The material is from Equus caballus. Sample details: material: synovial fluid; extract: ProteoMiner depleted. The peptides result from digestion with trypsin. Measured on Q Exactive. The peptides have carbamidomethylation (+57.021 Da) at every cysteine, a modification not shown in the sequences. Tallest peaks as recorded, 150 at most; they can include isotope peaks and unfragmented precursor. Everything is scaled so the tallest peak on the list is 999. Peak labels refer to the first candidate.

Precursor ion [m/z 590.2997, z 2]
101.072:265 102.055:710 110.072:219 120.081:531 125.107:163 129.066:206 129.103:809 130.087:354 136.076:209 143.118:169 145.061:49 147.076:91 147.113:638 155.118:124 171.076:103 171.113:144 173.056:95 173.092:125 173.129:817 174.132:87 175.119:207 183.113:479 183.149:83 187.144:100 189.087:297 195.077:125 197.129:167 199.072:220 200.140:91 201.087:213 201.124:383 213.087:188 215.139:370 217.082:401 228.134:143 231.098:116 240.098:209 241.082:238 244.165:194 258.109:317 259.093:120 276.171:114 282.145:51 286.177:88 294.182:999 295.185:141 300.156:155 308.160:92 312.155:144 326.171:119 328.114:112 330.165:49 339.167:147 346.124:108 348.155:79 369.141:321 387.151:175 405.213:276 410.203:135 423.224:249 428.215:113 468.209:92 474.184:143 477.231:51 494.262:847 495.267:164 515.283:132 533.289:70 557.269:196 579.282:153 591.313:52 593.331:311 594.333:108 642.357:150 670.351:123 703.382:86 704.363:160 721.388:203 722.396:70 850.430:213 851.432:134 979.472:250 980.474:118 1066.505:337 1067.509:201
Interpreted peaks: y(1) +K 147.113, y(2) +F 294.182, y(3) +E 423.224, y(4) +A 494.262, y(5) +V 593.331, y(6) +Q 721.388, y(7) +E 850.430, y(8) +E 979.472, y(9) +S 1066.505, b(2) +LS 201.124, b(3) +E 330.165, y(1)-18 129.103, y(1)-17 130.087, y(2)-18 276.171, y(3)-18 405.213, y(4)-17 477.231, y(6)-18 703.382, y(6)-17 704.363, b(2)-18 183.113, b(3)-18 312.155, a(2) 173.129, int. VA-28 143.118, int. VA 171.113, int. AE-28 173.092, int. SE-28 189.087, int. SE-18 199.072, int. QV-28 200.140, int. AE 201.087, int. SE 217.082, int. QV 228.134, int. EE-28 231.098, int. EQ-18 240.098, int. EE-18 241.082, int. EQ 258.109, int. EE 259.093, int. VAE-18 282.145, int. VAE 300.156, int. SEE-18 328.114, int. SEE 346.124, int. AEF 348.155, int. EEQ-18 369.141, int. EEQ 387.151, int. EQVA 428.215, int. SEEQ 474.184, immonium Q 101.072, immonium E 102.055, immonium F 120.081, a(2)+i 174.132, y(2)+i 295.185, y(4)+i 495.267, y(5)+i 594.333, y(6)+i 722.396, y(7)+i 851.432, y(8)+i 980.474, y(9)+i 1067.509
Top hit: LSEEQVAEFK
Certainty: almost certain
Chemical formula: C52H82N12O19
Share of listed intensity explained: 77%
Bonds covered: 9 of 9
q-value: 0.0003
Source protein: Calmodulin like 5 (CALML5, A0A9L0RU14)
Protein's organism: Equus caballus
Measured neutral mass: 1178.585 Da
Stretches of unproven order: none